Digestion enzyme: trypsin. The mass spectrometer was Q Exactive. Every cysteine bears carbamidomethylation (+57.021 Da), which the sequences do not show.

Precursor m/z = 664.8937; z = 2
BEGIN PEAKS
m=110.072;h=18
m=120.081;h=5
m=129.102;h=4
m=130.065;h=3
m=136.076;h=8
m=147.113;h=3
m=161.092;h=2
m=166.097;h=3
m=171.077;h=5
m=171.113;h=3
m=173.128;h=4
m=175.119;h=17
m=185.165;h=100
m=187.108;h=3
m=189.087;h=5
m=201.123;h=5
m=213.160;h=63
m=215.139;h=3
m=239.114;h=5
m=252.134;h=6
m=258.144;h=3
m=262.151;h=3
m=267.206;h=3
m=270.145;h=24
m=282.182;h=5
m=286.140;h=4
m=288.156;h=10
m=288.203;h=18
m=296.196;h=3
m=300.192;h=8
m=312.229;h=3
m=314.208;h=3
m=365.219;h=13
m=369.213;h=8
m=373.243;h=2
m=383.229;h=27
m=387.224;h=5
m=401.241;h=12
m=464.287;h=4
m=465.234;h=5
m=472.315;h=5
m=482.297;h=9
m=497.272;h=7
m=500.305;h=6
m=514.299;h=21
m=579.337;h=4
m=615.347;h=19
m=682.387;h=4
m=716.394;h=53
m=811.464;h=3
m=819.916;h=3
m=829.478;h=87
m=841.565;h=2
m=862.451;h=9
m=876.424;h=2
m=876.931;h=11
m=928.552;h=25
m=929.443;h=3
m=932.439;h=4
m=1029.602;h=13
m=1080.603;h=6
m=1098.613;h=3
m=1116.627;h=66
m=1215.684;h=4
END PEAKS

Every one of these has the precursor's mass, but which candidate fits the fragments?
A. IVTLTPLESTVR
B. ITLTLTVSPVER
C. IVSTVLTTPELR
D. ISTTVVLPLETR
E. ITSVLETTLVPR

C

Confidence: 0.99
Peaks accounted for: {"161.092": "internal-ST-CO", "171.077": "internal-ST-H2O", "173.128": "internal-TV-CO", "175.119": "y1", "185.165": "a2", "187.108": "internal-VS", "189.087": "internal-ST", "201.123": "internal-TV", "213.160": "b2", "215.139": "internal-LT", "270.145": "internal-VST-H2O", "282.182": "b3-H2O", "288.156": "internal-VST", "288.203": "y2", "296.196": "internal-TVL-H2O", "300.192": "b3", "314.208": "internal-TVL", "373.243": "a4", "383.229": "b4-H2O", "387.224": "internal-VSTV", "401.241": "b4", "472.315": "a5", "482.297": "b5-H2O", "497.272": "y4-NH3", "500.305": "b5", "514.299": "y4", "615.347": "y5", "716.394": "y6", "811.464": "y7-H2O", "829.478": "y7", "928.552": "y8", "1029.602": "y9", "1098.613": "y10-H2O", "1116.627": "y10", "1215.684": "y11"}